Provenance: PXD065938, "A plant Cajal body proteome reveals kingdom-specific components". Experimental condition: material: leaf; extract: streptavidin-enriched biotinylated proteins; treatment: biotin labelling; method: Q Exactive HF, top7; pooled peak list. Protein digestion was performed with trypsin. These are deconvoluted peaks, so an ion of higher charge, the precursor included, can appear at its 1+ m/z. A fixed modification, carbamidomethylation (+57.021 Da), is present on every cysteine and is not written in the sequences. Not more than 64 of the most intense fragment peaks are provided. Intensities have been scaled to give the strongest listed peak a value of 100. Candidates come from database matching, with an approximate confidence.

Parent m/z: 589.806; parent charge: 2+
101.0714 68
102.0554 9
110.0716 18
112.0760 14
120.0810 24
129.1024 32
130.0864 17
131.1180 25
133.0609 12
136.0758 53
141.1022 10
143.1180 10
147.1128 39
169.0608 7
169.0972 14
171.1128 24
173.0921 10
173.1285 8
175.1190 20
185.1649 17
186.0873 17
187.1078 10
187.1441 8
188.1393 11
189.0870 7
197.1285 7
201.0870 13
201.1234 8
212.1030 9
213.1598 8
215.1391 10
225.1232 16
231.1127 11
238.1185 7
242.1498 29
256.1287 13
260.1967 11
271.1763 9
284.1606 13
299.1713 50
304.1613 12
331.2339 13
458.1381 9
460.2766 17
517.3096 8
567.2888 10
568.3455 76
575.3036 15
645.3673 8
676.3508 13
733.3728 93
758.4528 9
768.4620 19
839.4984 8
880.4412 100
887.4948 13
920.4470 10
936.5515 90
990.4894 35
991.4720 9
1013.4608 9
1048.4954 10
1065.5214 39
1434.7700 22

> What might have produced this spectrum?
  LGQFGTDEAIK 0.99

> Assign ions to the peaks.
- 101.0714: Q immonium
- 102.0554: E immonium
- 120.0810: F immonium
- 129.1024: y1-H2O
- 130.0864: y1-NH3
- 143.1180: a2
- 147.1128: y1
- 171.1128: b2
- 260.1967: y2
- 271.1763: a3
- 299.1713: b3
- 331.2339: y3
- 460.2766: y4
- 575.3036: y5
- 676.3508: y6
- 733.3728: y7
- 880.4412: y8
- 990.4894: y9-H2O
- 991.4720: y9-NH3
- 1048.4954: y10-NH3
- 1065.5214: y10

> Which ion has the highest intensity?
That peak, m/z 880.4412, is y8: the last 8 residues (FGTDEAIK), charge 1+.